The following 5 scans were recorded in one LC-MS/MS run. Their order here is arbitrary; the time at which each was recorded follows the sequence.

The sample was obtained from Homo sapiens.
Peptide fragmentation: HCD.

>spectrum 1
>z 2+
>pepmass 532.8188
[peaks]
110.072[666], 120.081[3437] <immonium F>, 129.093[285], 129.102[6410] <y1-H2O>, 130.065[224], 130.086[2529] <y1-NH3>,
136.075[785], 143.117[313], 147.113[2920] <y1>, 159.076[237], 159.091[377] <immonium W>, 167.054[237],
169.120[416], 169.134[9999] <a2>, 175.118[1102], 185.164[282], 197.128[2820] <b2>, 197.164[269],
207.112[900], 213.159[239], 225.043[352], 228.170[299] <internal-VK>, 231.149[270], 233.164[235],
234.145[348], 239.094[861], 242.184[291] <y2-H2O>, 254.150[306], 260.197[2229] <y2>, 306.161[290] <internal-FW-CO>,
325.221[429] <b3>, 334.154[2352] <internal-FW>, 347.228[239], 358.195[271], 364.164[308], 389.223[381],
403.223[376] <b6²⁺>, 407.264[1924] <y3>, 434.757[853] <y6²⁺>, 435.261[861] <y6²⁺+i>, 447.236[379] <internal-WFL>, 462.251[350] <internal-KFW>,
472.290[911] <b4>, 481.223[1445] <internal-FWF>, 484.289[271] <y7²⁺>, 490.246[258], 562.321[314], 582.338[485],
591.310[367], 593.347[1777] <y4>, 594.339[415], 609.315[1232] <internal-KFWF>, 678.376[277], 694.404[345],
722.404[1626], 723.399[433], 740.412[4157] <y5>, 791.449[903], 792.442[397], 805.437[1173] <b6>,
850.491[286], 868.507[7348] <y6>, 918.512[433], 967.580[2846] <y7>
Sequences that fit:
#1 PVKFWFLK (prob. 99%)
Elution time: 47.0 minutes

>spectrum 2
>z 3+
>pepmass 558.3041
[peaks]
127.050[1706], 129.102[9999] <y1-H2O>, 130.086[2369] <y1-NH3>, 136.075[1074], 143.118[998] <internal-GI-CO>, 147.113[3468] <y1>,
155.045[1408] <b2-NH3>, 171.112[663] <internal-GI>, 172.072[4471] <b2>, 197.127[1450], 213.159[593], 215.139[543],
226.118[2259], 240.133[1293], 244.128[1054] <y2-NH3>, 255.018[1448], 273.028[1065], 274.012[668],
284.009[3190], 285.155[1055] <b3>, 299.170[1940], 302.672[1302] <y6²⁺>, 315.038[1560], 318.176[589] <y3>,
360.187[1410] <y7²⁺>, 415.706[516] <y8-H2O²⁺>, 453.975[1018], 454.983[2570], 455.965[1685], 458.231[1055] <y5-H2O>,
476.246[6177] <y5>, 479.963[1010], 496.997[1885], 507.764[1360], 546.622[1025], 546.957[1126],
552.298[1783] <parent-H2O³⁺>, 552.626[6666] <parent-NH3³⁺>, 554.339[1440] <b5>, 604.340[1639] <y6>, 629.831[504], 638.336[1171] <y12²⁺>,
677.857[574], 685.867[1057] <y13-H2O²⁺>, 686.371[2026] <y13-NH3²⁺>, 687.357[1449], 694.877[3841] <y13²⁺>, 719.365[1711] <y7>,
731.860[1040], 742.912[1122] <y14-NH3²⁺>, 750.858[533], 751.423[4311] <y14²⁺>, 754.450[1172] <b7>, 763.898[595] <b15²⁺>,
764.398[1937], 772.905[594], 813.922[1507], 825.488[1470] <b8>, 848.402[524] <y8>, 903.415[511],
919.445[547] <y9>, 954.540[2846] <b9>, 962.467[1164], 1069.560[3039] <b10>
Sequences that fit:
#1 NGILRVTAEDKGTGNK (prob. 98%)
Elution time: 28.4 minutes

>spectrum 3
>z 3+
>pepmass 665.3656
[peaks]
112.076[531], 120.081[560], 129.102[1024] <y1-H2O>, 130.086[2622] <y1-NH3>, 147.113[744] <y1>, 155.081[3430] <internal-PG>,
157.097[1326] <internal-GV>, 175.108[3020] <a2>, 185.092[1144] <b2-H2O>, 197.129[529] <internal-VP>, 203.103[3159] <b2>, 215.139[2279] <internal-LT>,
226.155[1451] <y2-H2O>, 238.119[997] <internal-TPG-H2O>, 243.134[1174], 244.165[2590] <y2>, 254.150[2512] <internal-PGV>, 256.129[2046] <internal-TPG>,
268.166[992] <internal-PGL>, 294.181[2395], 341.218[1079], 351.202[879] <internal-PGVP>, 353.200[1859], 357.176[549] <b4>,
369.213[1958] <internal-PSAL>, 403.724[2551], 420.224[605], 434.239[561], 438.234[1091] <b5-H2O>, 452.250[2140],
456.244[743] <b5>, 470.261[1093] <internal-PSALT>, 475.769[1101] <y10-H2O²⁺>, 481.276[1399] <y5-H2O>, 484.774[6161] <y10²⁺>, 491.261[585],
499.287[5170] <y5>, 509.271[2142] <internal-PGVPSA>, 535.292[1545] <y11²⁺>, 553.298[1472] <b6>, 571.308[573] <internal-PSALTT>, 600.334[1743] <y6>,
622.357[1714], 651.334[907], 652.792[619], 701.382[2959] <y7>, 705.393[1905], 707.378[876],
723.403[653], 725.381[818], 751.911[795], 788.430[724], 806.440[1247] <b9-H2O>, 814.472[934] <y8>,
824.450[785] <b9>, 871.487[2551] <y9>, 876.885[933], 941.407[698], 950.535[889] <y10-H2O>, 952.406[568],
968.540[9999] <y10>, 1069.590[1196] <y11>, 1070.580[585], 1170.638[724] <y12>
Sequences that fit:
#1 TTPGVPSALTTPGLTTPGTPK (prob. 99%)
Elution time: 39.8 minutes

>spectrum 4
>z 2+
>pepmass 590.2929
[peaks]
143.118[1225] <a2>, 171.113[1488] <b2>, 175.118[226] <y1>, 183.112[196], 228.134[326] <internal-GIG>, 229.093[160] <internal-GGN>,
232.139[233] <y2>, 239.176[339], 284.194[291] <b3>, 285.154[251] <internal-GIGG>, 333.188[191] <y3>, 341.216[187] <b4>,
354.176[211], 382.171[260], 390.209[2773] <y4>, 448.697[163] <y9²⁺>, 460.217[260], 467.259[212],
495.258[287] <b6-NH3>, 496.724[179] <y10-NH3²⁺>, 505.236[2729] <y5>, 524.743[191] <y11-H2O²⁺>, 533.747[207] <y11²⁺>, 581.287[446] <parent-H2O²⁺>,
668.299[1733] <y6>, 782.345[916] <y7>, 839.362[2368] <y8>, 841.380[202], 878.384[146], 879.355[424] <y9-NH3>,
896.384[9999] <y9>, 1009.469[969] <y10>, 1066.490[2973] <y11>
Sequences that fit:
#1 IGIGGNYDGTGR (prob. 99%)
Elution time: 30.7 minutes

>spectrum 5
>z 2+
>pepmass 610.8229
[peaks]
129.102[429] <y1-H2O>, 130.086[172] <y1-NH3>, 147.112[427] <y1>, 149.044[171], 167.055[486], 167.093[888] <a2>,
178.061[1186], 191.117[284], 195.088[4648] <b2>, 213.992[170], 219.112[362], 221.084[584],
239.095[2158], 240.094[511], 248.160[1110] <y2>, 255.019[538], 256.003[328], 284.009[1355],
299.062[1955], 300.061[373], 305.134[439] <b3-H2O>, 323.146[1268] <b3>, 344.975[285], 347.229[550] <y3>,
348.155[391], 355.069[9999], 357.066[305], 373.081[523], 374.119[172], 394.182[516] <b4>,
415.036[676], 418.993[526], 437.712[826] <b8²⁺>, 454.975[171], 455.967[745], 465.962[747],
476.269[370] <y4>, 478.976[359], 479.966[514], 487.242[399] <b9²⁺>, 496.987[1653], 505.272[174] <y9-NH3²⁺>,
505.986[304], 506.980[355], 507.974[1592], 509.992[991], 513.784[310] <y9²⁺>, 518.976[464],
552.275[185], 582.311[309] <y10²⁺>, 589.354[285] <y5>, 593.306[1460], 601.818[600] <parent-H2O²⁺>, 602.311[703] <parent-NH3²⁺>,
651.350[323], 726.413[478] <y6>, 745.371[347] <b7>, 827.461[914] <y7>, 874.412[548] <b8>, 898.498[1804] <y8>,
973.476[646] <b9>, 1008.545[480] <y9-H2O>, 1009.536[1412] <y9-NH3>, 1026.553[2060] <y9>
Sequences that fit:
#1 GHQATHLEVTK (prob. 99%)
Elution time: 22.5 minutes